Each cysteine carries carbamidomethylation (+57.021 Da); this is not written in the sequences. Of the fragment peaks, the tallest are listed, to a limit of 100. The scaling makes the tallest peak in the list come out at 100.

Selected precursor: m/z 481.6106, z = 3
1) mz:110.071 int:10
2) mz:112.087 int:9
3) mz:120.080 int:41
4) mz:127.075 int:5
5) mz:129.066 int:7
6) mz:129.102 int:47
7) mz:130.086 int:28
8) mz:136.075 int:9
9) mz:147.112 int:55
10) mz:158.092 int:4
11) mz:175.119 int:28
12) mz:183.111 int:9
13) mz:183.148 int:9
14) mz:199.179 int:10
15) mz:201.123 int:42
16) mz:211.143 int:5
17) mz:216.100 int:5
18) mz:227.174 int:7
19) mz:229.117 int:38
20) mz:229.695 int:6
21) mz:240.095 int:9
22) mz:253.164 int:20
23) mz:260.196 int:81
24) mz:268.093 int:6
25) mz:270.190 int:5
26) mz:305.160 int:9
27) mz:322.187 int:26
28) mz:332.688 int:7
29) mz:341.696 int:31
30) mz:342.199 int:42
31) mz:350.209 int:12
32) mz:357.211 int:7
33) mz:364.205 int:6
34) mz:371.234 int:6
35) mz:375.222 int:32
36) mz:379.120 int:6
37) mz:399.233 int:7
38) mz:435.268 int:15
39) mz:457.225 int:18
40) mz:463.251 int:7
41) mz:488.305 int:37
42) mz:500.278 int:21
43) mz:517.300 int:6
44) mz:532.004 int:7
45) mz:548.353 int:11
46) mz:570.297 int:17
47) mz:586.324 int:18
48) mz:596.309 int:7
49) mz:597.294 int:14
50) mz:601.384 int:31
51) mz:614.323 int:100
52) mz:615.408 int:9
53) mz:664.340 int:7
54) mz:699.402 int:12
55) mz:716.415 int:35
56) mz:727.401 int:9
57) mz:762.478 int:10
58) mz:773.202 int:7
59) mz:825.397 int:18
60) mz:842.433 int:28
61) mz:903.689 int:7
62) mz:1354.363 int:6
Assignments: [(147.112, "y1"), (260.196, "y2"), (375.222, "y3"), (488.305, "y4"), (601.384, "y5"), (716.415, "y6"), (270.190, "b2"), (399.233, "b3"), (500.278, "b4"), (614.323, "b5"), (727.401, "b6"), (364.205, "b6 2+"), (842.433, "b7"), (129.102, "y1-H2O"), (130.086, "y1-NH3"), (357.211, "y3-H2O"), (253.164, "b2-NH3"), (596.309, "b5-H2O"), (597.294, "b5-NH3"), (825.397, "b7-NH3"), (371.234, "a3"), (586.324, "a5"), (199.179, "internal-LL-CO"), (201.123, "internal-LD-CO"), (227.174, "internal-LL"), (229.117, "internal-LD"), (342.199, "internal-LDL"), (457.225, "internal-DLLD"), (112.087, "imm(R-NH3)")]
Candidate: LRETNLDLLDLK
Conf.: 99%
Mods: none
Formula: C63H111N17O21
Matched intensity: 68%
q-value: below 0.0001
Protein match: AMP nucleosidase (NITMOv2_4287, A0A0K2GIH1)
Residues: 51-62
Neutral mass: 1441.810 Da
Order not fixed by the main ion series: L1-R2

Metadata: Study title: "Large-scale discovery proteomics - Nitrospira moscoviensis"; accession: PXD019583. Material from Nitrospira moscoviensis was analysed. Sample conditions: run type: fraction series; strain: M-1; genome: NZ_CP011801.1; material: cells; medium: NOB mineral salts medium with nitrite; setting: membrane bioreactor, steady state; extract: soluble protein fraction, high pH reversed-phase fractionated; fraction: high pH fraction 8. Proteolytic enzyme: trypsin. Which instrument? Q Exactive.